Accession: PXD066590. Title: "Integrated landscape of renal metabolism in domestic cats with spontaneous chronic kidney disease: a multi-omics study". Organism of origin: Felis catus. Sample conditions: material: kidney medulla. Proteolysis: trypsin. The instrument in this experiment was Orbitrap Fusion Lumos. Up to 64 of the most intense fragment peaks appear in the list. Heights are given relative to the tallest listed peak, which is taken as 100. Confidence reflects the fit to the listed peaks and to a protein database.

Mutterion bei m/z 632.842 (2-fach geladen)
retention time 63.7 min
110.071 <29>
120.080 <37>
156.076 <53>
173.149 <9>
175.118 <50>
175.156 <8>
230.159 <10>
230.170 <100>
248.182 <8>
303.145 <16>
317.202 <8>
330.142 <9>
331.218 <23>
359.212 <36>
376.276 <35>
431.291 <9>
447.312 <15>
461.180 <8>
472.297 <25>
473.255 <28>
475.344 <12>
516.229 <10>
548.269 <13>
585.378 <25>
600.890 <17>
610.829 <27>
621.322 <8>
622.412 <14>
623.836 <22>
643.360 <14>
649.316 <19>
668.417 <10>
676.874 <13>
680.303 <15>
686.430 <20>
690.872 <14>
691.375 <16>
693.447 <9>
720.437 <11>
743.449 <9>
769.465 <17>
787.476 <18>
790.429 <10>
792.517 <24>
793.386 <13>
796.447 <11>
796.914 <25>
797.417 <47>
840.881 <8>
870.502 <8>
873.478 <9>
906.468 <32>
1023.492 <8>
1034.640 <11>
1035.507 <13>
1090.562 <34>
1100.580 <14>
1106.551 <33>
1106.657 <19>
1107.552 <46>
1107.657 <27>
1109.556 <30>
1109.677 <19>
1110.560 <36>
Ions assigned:
y1 +R	175.12
y6	680.30
y7 +L	793.39
y8 +L	906.47
b1 +(+229.16)-E	359.21
b2 +L	472.30
b3 +L	585.38
b4 +T	686.43
b5 +T	787.48
b8 +MGD	1090.56
y3-NH3	330.14
y4-NH3	461.18
b4-H2O	668.42
b5-H2O	769.47
a1	331.22
parent-H2O++	623.84
intact tag	230.17
Candidate: (+229.16)-ELLTTMGDR - firm, 99%
PTMs: a TMT 6/10/11-plex tag on the N-terminus
Monoisotopic mass: 1263.6696 Da
Intensity explained: 34%
Bonds covered: 6 of 8
Stretches of unproven order: M6-D8